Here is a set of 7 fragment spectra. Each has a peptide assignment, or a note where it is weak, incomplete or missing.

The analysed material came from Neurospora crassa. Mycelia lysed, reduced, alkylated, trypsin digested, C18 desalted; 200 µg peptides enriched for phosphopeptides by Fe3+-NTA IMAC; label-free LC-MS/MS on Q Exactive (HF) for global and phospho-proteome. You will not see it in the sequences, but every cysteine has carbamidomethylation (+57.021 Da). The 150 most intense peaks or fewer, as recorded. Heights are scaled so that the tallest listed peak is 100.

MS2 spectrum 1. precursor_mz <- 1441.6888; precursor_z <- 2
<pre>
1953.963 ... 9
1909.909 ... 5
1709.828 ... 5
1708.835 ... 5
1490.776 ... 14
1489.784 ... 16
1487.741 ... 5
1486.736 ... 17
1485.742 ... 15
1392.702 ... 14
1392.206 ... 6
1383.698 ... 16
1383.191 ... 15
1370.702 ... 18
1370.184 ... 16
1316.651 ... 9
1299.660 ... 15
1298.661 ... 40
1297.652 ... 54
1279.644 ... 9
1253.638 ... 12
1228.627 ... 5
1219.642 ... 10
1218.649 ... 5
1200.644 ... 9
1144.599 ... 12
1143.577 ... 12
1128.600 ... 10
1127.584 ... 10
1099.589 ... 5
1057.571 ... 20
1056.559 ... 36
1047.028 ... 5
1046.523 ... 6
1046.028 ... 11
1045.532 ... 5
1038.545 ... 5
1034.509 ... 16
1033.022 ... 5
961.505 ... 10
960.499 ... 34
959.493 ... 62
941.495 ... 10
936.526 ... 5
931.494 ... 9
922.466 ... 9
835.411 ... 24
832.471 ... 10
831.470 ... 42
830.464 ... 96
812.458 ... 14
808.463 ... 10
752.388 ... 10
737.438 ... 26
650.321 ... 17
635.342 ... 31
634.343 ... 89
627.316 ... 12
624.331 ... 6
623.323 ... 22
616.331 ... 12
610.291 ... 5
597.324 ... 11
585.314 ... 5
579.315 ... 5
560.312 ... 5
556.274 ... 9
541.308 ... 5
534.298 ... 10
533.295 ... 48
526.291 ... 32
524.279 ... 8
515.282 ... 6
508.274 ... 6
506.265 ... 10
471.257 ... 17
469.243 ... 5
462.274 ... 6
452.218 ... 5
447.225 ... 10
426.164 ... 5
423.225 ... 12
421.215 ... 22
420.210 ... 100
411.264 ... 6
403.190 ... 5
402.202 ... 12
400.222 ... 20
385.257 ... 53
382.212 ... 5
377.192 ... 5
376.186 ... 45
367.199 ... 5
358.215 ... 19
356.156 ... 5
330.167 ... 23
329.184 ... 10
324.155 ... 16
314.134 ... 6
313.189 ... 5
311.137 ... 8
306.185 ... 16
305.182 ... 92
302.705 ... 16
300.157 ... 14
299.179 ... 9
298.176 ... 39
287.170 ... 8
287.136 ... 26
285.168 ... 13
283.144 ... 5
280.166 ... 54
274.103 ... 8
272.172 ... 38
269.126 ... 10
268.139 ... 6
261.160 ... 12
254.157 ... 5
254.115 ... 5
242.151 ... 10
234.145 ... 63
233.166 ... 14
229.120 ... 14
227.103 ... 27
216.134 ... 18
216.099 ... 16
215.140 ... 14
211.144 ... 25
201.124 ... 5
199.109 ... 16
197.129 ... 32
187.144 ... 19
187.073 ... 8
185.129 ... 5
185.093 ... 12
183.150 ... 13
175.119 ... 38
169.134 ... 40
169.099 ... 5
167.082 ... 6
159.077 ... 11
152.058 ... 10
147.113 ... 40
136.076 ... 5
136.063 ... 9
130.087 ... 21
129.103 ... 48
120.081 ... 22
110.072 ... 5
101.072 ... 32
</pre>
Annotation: -
Candidate sequences: no peptide assigned

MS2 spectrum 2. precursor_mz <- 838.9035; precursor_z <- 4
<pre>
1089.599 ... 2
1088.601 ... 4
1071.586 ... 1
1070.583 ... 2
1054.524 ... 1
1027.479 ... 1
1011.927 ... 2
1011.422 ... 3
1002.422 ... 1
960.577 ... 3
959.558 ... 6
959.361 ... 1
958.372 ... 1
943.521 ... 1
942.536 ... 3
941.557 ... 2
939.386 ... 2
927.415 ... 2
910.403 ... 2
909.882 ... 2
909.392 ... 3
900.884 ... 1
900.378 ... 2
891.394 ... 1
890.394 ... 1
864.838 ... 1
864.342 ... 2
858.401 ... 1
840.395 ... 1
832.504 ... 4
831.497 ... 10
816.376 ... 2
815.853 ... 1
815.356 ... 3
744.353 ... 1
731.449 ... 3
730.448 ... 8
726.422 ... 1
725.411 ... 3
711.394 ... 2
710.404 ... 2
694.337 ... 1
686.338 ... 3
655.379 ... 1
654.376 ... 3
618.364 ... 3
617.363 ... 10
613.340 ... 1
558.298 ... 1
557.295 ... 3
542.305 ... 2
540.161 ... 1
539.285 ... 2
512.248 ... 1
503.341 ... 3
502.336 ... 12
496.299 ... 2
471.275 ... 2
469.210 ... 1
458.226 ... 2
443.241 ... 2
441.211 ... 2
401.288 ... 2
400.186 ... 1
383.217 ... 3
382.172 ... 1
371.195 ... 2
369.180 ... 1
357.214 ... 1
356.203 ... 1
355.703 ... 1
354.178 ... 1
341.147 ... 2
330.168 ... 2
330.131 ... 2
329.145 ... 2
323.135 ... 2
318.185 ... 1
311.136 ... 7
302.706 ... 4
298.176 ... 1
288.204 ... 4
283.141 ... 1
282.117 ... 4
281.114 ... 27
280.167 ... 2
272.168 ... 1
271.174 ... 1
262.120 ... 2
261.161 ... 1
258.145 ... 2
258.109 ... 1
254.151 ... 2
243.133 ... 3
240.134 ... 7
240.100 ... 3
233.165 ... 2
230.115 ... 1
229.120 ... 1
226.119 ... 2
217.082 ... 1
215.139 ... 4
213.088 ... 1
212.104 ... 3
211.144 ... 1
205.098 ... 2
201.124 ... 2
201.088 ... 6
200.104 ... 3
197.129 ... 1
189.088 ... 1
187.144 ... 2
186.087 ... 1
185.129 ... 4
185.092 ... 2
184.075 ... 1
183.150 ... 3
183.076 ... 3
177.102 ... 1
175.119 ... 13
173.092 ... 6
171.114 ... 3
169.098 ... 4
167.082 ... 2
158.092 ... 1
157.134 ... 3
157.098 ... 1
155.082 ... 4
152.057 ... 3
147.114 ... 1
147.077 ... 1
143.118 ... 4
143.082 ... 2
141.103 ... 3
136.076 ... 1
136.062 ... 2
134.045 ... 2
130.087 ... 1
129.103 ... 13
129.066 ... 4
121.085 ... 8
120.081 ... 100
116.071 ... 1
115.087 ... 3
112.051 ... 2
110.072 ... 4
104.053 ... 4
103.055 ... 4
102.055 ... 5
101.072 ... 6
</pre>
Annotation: -
Candidate sequences: unassigned

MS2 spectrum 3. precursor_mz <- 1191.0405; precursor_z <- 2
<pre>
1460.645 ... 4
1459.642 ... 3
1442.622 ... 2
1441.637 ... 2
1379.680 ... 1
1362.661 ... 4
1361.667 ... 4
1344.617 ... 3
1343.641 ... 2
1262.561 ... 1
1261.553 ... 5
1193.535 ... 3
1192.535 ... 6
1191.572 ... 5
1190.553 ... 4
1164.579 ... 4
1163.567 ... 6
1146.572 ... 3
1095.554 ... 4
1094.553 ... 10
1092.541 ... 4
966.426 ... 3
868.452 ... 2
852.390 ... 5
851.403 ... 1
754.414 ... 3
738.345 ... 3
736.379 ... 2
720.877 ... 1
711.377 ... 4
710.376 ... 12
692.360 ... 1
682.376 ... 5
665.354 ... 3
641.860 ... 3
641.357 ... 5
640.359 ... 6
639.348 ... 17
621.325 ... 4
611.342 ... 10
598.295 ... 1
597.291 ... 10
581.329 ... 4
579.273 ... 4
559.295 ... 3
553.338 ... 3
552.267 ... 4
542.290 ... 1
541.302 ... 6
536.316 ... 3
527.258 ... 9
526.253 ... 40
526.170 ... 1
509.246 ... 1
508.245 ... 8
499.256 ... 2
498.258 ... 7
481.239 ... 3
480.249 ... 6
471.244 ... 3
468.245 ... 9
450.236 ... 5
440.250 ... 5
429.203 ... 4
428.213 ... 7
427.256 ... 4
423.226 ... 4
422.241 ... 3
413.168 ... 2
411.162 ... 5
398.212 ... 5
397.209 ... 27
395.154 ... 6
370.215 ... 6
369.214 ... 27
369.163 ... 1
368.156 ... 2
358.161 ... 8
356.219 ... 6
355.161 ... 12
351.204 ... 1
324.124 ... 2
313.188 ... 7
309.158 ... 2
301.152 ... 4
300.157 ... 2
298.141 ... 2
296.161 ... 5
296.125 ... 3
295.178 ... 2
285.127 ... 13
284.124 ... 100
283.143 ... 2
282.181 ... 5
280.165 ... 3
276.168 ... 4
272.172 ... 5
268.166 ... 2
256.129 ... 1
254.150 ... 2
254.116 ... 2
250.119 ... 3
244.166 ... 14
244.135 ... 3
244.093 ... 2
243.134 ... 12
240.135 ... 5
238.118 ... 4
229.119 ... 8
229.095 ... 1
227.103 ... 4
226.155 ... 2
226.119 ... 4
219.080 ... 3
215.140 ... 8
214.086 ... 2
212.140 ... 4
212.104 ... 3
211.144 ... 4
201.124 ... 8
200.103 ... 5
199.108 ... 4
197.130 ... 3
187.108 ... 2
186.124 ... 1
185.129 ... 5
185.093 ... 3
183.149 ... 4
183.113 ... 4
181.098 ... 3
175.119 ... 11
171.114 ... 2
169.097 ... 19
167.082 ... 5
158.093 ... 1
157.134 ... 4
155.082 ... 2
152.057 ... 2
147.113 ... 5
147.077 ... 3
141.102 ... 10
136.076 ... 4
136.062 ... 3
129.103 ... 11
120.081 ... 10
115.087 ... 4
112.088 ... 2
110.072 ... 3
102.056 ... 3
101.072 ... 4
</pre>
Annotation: -
Candidate sequences: not identified

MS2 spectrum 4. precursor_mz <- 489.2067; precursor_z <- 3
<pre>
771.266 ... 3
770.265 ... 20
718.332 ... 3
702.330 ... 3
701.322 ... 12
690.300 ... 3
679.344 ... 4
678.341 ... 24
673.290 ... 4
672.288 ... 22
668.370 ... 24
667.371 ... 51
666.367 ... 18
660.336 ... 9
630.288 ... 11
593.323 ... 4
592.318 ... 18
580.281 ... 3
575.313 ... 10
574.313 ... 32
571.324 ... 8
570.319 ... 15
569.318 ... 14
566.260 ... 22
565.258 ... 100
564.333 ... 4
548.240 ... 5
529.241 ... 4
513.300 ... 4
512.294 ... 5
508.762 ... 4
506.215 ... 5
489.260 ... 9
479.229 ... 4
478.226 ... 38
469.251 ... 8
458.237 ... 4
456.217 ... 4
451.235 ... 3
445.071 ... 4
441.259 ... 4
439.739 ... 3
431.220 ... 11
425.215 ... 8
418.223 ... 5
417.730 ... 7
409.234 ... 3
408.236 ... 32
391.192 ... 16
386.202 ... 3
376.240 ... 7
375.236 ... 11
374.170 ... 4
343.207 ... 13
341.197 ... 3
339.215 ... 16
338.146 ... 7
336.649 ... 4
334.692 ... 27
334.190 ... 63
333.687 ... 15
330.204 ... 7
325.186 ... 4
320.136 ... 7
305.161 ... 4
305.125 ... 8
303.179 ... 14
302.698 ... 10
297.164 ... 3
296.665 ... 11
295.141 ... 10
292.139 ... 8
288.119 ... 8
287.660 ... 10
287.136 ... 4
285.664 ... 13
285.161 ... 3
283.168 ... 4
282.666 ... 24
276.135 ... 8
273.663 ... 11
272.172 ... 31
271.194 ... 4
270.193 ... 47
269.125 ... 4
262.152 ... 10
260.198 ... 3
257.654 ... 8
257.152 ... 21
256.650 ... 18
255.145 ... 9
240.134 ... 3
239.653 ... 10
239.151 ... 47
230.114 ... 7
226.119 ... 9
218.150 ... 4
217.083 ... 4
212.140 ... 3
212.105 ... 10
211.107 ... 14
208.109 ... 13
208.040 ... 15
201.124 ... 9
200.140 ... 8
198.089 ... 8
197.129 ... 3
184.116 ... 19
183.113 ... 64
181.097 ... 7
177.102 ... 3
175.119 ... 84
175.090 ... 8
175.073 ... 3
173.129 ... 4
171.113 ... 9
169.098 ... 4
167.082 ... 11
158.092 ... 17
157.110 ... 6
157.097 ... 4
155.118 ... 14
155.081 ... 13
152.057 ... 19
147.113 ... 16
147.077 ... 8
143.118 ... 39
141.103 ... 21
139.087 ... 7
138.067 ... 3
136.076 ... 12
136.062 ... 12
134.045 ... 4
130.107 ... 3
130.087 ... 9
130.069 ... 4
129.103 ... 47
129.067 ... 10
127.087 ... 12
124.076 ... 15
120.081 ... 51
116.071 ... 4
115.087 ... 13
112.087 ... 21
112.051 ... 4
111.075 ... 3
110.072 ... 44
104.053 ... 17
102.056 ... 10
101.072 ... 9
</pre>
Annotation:
m/z 102.056: Imm-E
m/z 112.087: Imm-R-NH3
m/z 127.087: b2-NH3++
m/z 157.110: y1-H2O+
m/z 158.092: y1-NH3+
m/z 175.119: y1+
m/z 270.193: b2+
m/z 271.194: b2+ isotope
m/z 287.136: y2-NH3+
m/z 339.215: b3-H3PO4+
m/z 374.170: y3-NH3+
m/z 391.192: y3+
m/z 478.226: y4+
m/z 479.229: y4+ isotope
m/z 506.215: b4-H3PO4+
m/z 565.258: y5+
m/z 566.260: y5+ isotope
m/z 660.336: y6-H2O+
m/z 678.341: y6+
m/z 679.344: y6+ isotope
m/z 690.300: b6-H3PO4+
m/z 770.265: b6-H2O+
m/z 771.266: b6-H2O+ isotope
Candidate sequences:
1) RLS(+79.97)S(+79.97)PSLSSSER	95%
PTMs: phosphorylation on S3 and phosphorylation on S4; Elemental formula: C52H94N18O27P2; Error: -1.9 ppm; Bond coverage: 6 of 11

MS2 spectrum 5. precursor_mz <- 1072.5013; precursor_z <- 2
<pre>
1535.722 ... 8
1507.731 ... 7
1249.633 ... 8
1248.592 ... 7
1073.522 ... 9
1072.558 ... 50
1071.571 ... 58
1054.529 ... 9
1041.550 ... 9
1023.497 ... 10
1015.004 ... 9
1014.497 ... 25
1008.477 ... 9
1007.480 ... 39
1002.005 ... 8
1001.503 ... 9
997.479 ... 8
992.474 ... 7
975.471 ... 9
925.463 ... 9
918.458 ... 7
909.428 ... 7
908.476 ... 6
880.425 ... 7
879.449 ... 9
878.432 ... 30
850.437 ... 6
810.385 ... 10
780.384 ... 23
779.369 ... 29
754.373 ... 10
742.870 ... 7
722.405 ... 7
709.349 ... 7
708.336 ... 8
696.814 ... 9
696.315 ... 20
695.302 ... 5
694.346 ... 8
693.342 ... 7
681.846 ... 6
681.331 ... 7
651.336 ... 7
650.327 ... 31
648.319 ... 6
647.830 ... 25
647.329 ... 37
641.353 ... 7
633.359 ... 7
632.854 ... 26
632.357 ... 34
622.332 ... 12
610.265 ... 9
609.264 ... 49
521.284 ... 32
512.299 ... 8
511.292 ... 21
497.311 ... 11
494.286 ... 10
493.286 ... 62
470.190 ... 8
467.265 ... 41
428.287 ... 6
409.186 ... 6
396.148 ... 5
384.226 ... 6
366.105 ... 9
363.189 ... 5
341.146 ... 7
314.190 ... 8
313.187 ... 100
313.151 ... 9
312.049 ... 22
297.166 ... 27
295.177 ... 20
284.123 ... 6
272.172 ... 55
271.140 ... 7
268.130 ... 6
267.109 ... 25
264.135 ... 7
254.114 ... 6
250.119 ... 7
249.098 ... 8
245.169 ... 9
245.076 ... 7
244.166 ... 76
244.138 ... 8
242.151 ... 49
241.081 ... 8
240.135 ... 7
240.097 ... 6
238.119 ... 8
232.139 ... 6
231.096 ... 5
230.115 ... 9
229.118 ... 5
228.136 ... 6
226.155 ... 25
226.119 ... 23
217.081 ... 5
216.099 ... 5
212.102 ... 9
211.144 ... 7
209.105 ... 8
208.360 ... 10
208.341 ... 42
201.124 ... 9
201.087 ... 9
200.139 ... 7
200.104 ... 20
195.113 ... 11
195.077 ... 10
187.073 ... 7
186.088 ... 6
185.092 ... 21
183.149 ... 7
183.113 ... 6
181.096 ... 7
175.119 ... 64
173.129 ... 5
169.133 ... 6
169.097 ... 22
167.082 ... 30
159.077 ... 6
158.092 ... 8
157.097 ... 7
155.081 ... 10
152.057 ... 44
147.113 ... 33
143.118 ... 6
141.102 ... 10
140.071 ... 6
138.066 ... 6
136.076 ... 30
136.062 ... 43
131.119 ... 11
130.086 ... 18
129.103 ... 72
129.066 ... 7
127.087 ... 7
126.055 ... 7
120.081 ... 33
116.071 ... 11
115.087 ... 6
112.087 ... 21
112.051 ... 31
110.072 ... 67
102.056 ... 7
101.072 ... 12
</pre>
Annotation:
m/z 101.072: Imm-Q
m/z 102.056: Imm-E
m/z 110.072: Imm-H
m/z 129.103: y1-H2O+
m/z 130.086: y1-NH3+
m/z 147.113: y1+
m/z 226.155: y2-H2O+
m/z 242.151: b2+
m/z 244.166: y2+
m/z 245.169: y2+ isotope
m/z 271.140: internal QAA
m/z 295.177: b3-H2O+
m/z 313.187: b3+
m/z 314.190: b3+ isotope
m/z 366.105: internal PTS(+79.97)
m/z 384.226: b4+
m/z 396.148: internal HEE
m/z 409.186: internal AAHE
m/z 493.286: a5+
m/z 494.286: a5+ isotope
m/z 511.292: y5-H3PO4+
m/z 512.299: y5-H3PO4+ isotope
m/z 521.284: b5+
m/z 609.264: y5+
m/z 610.265: y5+ isotope
m/z 622.332: a6+
m/z 650.327: b6+
m/z 651.336: b6+ isotope
m/z 779.369: b7+
m/z 780.384: b7+ isotope
m/z 850.437: a8+
m/z 878.432: b8+
m/z 879.449: b8+ isotope
m/z 1007.480: b9+
m/z 1008.477: b9+ isotope
m/z 1507.731: a14+
m/z 1535.722: b14+
Candidate sequences:
1) LQAAHEEVELQASEPTS(+79.97)PK	90%
2) LQAAHEEVELQASEPT(+79.97)SPK	5%
PTMs: phosphorylation on S17; Elemental formula: C88H143N24O36P; Error: +2.1 ppm; Bond coverage: 11 of 18

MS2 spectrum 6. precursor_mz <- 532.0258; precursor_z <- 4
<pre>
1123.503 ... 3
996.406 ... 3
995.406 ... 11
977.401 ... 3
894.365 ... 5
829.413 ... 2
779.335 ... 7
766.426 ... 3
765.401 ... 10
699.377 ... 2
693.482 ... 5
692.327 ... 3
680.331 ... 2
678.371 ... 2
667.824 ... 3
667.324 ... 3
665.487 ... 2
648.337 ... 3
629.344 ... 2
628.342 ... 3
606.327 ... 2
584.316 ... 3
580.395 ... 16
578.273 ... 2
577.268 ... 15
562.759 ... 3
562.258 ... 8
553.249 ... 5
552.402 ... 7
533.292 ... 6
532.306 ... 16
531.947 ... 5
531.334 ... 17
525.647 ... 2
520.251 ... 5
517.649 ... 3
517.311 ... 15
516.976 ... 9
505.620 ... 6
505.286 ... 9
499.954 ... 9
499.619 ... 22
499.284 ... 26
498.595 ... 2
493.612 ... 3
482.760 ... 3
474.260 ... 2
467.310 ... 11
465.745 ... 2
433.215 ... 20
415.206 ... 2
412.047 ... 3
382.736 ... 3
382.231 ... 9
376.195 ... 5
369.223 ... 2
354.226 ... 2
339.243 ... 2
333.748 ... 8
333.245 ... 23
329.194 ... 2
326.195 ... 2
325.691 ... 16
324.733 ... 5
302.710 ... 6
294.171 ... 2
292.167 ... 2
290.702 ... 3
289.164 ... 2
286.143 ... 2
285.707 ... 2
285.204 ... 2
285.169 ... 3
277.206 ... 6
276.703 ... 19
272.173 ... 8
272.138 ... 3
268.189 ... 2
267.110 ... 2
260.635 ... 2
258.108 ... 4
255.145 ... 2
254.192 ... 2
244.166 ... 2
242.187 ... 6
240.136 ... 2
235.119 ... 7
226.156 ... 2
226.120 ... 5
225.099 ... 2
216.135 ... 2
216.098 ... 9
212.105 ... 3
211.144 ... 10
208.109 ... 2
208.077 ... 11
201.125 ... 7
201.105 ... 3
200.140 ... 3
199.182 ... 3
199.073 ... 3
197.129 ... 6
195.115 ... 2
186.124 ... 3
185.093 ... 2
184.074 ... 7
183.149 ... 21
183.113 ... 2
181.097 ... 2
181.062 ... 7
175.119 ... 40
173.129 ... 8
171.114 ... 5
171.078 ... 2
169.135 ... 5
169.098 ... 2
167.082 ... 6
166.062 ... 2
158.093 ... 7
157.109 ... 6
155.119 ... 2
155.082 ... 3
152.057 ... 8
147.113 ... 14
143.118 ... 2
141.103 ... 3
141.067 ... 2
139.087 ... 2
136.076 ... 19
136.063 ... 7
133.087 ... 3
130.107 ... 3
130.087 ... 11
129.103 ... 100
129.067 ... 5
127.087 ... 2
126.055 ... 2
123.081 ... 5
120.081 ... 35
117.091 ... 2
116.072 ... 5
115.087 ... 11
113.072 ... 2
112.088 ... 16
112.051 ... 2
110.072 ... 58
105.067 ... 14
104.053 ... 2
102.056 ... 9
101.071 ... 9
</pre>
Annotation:
m/z 112.088: Imm-R-NH3
m/z 157.109: y1-H2O+
m/z 158.093: y1-NH3+
m/z 175.119: y1+
m/z 208.109: y4-H2O++
m/z 272.138: y2-NH3+
m/z 285.204: b2+
m/z 289.164: y2+
m/z 290.702: b5-H3PO4++
m/z 339.243: internal PLK
m/z 354.226: b3-H3PO4+
m/z 376.195: y3+
m/z 415.206: y4-H2O+
m/z 433.215: y4+
m/z 467.310: b4-H3PO4+
m/z 520.251: y5+
m/z 553.249: y11-H2O++
m/z 562.258: y11++
m/z 562.759: y11++ isotope
m/z 577.268: y6+
m/z 578.273: y6+ isotope
m/z 580.395: b5-H3PO4+
m/z 667.324: y13++
m/z 667.824: y13++ isotope
m/z 678.371: b5+
m/z 693.482: b6-H3PO4+
m/z 765.401: b13-H2O++
m/z 779.335: y8+
m/z 894.365: y9+
m/z 977.401: y10-H2O+
m/z 995.406: y10+
m/z 996.406: y10+ isotope
m/z 1123.503: y11+
Candidate sequences:
1) RKS(+79.97)LLLPLKTDSDGSGSNR selected as M+1	99%
PTMs: phosphorylation on S3; Elemental formula: C85H151N28O33P; Bond coverage: 13 of 18

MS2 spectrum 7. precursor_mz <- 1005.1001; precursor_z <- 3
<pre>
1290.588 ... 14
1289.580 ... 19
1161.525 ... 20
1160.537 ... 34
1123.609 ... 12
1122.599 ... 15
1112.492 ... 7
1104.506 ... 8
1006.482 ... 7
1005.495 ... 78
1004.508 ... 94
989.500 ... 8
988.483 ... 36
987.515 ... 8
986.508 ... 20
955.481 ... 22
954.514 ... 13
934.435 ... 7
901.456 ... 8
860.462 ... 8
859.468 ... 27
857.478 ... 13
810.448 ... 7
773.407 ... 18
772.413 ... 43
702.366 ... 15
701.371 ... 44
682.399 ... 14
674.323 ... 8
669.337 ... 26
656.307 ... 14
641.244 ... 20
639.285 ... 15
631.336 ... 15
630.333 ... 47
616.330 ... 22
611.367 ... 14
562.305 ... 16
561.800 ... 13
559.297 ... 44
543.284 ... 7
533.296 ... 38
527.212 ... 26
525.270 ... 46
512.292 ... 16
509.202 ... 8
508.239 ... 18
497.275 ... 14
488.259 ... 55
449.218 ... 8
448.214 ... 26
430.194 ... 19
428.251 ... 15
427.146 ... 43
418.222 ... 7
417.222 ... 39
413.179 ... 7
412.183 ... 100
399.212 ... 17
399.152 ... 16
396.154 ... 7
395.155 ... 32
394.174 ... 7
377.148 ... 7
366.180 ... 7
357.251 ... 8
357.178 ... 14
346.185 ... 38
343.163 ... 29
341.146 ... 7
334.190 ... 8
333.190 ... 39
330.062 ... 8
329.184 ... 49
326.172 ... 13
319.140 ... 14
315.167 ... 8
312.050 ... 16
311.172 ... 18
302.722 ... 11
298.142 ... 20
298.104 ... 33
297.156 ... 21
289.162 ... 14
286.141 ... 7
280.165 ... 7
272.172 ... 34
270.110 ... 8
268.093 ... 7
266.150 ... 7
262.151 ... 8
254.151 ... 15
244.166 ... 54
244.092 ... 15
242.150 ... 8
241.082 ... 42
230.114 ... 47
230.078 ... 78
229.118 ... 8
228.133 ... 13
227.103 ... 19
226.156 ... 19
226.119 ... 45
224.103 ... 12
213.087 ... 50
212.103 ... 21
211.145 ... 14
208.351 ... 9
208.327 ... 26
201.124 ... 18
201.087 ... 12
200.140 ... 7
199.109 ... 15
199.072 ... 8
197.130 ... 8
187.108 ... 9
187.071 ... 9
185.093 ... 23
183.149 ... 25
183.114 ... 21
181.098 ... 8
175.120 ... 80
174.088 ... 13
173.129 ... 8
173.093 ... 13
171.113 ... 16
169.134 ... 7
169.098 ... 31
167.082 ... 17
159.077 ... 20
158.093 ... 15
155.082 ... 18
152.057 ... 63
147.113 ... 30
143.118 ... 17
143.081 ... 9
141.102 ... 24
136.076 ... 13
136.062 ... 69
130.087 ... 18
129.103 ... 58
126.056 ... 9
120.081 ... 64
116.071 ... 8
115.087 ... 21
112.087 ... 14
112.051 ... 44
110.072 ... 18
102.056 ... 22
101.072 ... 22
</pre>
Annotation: -
Candidate sequences: unassigned